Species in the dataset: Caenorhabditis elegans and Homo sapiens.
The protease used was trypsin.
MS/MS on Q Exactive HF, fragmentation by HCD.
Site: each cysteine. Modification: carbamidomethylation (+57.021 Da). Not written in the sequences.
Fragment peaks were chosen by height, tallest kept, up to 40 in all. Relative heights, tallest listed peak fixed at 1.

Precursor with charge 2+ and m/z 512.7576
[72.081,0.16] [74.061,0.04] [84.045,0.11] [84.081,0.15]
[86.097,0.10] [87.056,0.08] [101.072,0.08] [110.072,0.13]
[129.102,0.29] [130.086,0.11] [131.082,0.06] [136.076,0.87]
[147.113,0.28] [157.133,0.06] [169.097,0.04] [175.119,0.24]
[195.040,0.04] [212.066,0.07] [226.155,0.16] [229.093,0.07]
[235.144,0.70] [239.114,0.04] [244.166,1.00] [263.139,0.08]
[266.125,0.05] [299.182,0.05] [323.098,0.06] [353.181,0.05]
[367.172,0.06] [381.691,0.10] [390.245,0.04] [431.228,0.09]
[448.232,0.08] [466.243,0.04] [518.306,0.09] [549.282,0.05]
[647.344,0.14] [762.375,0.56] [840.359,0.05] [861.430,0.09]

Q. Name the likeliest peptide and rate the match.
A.
  YVDEQSKR (confidence 99%)

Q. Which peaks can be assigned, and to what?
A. 72.081: V immonium | 84.045: E-H2O immonium | 84.081: K-NH3 immonium | 101.072: Q immonium | 136.076: Y immonium | 175.119: y(1) | 235.144: a(2) | 263.139: b(2) | 381.691: y(6) 2+ | 390.245: y(3) | 431.228: y(7) 2+ | 518.306: y(4) | 647.344: y(5) | 762.375: y(6) | 861.430: y(7)

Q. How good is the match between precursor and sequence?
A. The computed m/z is 512.7565; the error is therefore +2.1 ppm.